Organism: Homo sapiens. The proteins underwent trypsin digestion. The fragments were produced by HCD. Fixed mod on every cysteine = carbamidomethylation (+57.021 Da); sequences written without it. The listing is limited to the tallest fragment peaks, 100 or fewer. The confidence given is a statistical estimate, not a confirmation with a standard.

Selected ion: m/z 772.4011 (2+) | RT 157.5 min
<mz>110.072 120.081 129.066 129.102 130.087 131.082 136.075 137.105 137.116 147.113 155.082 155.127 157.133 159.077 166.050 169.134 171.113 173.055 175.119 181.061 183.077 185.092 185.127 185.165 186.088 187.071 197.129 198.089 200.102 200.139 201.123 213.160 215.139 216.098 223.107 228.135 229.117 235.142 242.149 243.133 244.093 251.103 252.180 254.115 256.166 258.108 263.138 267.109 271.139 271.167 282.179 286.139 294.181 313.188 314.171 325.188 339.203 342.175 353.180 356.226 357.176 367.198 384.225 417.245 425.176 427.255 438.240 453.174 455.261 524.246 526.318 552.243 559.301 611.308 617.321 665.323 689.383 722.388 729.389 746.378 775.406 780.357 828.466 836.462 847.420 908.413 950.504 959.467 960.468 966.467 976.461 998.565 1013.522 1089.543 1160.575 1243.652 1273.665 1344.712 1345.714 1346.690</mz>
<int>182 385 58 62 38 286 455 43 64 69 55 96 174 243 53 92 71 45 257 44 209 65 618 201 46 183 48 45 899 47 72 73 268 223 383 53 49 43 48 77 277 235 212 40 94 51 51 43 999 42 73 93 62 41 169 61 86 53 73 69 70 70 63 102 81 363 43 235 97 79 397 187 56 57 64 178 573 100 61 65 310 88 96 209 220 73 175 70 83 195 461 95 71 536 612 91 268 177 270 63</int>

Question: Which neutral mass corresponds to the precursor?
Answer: 1542.788 Da, which is the difference m/z − 1.00728 multiplied by 2.

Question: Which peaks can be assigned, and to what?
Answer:
y1 175.119
b2-NH3 183.077
b2 200.102
b3-NH3 254.115
int ALA 256.166
b3 271.139
int QAL 313.188
int AIE 314.171
b4-NH3 367.198
b4 384.225
y3 417.245
int LAIE 427.255
b5-NH3 438.240
b5 455.261
y5 617.321
y6 746.378
y7 847.420
y8 976.461
y9 1089.543
y10 1160.575
y11 1273.665
y12 1344.712
y12 13C 1345.714

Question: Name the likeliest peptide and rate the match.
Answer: AQALAIETEAELQ[+0.9840]R
Probability: 99%

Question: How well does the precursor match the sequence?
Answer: Against the calculated m/z of 772.4018, the error is -0.8 ppm.

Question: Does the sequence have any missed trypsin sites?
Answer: None present.

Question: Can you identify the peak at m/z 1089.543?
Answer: At m/z 1089.543: y9, corresponding to the last 9 residues (IETEAELQR), charge 1+.